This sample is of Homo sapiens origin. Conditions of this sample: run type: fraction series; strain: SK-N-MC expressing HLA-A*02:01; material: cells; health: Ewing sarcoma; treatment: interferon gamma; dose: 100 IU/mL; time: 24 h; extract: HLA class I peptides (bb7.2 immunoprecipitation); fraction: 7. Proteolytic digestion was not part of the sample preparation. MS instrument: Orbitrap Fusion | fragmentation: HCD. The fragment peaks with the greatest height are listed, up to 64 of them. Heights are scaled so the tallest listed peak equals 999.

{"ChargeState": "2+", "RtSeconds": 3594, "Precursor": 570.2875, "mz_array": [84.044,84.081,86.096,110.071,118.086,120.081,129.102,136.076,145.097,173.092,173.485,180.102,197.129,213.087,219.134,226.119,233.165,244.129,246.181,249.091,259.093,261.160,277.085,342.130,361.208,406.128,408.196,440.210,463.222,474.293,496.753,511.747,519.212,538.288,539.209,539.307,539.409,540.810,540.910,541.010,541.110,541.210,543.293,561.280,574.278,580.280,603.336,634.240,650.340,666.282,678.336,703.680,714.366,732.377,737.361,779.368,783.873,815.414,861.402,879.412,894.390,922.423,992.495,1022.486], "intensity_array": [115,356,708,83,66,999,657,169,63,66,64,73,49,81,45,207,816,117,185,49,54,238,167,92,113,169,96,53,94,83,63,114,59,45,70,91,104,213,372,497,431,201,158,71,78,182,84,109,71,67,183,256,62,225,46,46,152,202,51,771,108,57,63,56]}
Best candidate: FIM(ox)EELDKV
Posterior probability: 0.99
Other candidates: none
Modifications: oxidation on M3; Calculated monoisotopic mass: 1138.5580 Da; Explained intensity: 56%; From protein: Pannexin-1 (PANX1, Q96RD7); Taxon: Homo sapiens; Neutral mass: 1138.560 Da; Order not fixed by the main ion series: none
Annotation:
Imm-E-18: 84.044
Imm-K-17: 84.081
Imm-L/I: 86.096
y1: 118.086
Imm-F: 120.081
a2: 233.165
internal-DK: 244.129
y2: 246.181
internal-M(ox)E-28: 249.091
internal-EE: 259.093
b2: 261.160
internal-M(ox)E: 277.085
y3: 361.208
internal-M(ox)EE: 406.128
b3: 408.196
y7^2: 440.210
y4: 474.293
y8^2: 496.753
b8^2: 511.747
internal-IM(ox)EE: 519.212
p-64^2: 538.288
p-18^2: 561.280
y5: 603.336
b5: 666.282
y6-18: 714.366
y6: 732.377
b6: 779.368
y7-64: 815.414
y7-18: 861.402
y7: 879.412
b7: 894.390
y8: 992.495
b8: 1022.486